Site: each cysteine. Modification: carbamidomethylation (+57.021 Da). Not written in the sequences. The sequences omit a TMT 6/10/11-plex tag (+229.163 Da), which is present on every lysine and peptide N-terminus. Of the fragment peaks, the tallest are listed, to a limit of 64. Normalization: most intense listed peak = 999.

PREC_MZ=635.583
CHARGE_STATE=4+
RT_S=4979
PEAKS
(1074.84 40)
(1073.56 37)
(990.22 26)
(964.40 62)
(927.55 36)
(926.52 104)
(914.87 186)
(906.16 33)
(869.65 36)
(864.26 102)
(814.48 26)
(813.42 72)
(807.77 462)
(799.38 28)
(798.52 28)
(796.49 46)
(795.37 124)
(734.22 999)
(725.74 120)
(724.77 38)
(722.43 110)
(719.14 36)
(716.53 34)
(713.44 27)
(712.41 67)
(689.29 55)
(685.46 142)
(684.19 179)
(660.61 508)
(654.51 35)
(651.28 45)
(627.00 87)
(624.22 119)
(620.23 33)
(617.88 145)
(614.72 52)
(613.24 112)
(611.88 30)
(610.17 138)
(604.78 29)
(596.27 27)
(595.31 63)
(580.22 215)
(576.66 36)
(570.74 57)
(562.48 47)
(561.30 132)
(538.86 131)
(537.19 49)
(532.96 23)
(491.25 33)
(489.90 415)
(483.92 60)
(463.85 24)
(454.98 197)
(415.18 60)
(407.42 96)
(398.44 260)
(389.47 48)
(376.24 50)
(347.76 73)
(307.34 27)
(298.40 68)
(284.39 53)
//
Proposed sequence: ANPTVTLFPPSSEELQANK with a calcium ion in place of two protons (+37.947 Da) (unlocalised)
Reliability: 0.90
Observed mass: 2538.303 Da
Explained peaks: 376.24 is y1 | 407.42 is b6^2+ | 415.18 is b2 | 561.30 is y3 | 562.48 is y3 isotope | 595.31 is b4-18 | 613.24 is b4 | 685.46 is y10^2+ | 689.29 is y4 | 712.41 is b5 | 713.44 is b5 isotope | 734.22 is y11^2+ | 795.37 is b6-18 | 807.77 is y12^2+ | 813.42 is b6 | 814.48 is b6 isotope | 864.26 is y13^2+ | 914.87 is y14^2+ | 926.52 is b7 | 927.55 is b7 isotope | 1073.56 is b8

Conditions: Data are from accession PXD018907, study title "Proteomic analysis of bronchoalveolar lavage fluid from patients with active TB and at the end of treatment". The sample derives from Homo sapiens. Recorded for this sample: material: bronchoalveolar lavage fluid supernatant; mixed groups: active TB pretreatment and end of treatment in one TMT set; extract: albumin and IgG depleted, C18 StageTip fractionated peptides; fraction: fraction 5. Digestion enzyme: trypsin. Peptides were fragmented with CID and the spectra were recorded on Orbitrap Fusion Lumos. MS2 resolution: low (0.5 m/z tolerance).